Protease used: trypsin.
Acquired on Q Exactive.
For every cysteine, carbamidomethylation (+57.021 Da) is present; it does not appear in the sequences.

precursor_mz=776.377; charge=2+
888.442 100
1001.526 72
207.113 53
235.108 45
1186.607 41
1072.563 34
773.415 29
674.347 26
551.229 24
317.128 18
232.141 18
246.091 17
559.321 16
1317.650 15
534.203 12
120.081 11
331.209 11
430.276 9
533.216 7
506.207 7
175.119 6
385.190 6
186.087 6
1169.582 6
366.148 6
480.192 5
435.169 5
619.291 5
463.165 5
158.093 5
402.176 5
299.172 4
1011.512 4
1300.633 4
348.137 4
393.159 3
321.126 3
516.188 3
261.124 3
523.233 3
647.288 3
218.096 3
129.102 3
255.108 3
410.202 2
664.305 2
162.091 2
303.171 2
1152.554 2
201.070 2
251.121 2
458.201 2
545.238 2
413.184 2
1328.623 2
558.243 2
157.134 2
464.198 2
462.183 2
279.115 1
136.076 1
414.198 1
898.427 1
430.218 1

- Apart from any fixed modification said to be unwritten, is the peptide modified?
  No, none.

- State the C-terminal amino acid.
  Arginine, i.e. R.

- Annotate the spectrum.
  y1	175.12
y2	232.14
y3	331.21
y4	430.28
y5	559.32
y6	674.35
y7	773.42
y8	888.44
y9	1001.53
y10	1072.56
y11	1186.61
y12	1317.65
b2	235.11
b3	366.15
b4	480.19
b5	551.23
y1-NH3	158.09
y11-NH3	1169.58
b3-H2O	348.14
b4-H2O	462.18
b4-NH3	463.17
b5-H2O	533.22
b5-NH3	534.20
b6-NH3	647.29
a2	207.11
a5	523.23
internal-NA	186.09
internal-MN-CO	218.10
internal-MN	246.09
internal-FM-CO	251.12
internal-FM	279.12
internal-NAI	299.17
internal-MNA	317.13
internal-FMN	393.16
internal-NAID	414.20
internal-FMNA	464.20
immonium F	120.08

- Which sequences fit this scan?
  1. SFMNAIDVDEVVGR: secure

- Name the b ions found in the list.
  b2, b3, b4 and b5.

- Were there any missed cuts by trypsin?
  No site was missed.